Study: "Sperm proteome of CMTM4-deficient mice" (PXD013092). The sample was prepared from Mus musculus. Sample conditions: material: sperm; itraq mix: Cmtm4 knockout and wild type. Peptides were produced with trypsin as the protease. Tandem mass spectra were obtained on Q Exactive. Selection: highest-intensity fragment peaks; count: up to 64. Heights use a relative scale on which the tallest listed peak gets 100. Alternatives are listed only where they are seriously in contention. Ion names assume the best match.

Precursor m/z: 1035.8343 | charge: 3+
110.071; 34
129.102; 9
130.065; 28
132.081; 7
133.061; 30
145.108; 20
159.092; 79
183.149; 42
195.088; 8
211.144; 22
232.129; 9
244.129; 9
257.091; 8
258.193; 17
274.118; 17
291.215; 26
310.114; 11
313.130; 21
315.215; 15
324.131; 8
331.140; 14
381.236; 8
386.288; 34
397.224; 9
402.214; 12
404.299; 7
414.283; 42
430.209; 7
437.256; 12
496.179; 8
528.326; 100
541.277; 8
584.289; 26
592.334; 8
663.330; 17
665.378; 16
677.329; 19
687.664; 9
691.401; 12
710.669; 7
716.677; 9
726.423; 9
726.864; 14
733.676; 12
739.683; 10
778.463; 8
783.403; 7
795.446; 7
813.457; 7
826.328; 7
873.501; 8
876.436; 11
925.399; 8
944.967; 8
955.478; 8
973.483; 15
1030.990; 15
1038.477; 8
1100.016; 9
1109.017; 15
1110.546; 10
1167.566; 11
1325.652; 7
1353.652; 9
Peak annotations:
y1 +N 133.06
y2 +V 232.13
b1 +[+144.1021]-L 258.19
b2 +G 315.22
b3 +V 414.28
b4 +N 528.33
b6 +PT 726.42
b7 +S 813.46
b8 +C[+57.0215] 973.48
b9 +H 1110.55
b10 +G 1167.57
b10^2 584.29
b11 +W 1353.65
b11^2 677.33
b12^2 +V 726.86
b13^2 +L 783.40
b15^2 +GE 876.44
b16^2 +H 944.97
b18^2 +GD 1030.99
b7-H2O 795.45
b8-H2O 955.48
b20-H2O^2 1109.02
a3 386.29
a11 1325.65
int PI-CO 183.15
int HG 195.09
int PI 211.14
int SGV 244.13
int WS 274.12
int HGD 310.11
int WSG-H2O 313.13
int GEH 324.13
int WSG 331.14
int PIW 397.22
int WSGV 430.21
int PIWSG 541.28
Imm-H 110.07
Imm-W 159.09
cleaved tag 145.11
Call: [+144.1021]-LGVNPTSC[+57.0215]HGWVLGEHGDSSVPIWSGVN
Assignment confidence: very strong, 99%
Lower-ranked matches: nothing close
Precursor mass error: -2.7 ppm
Share of listed intensity explained: 74%
Backbone bonds with an ion: 17 of 27
Protein: L-lactate dehydrogenase C chain (Ldhc, P00342)
Protein positions: 178-205
Taxon: Mus musculus
Peptide ends: one end was not made by the enzyme
Stretches of unproven order: P5-T6, G14-E15, G17-D18, S19-G26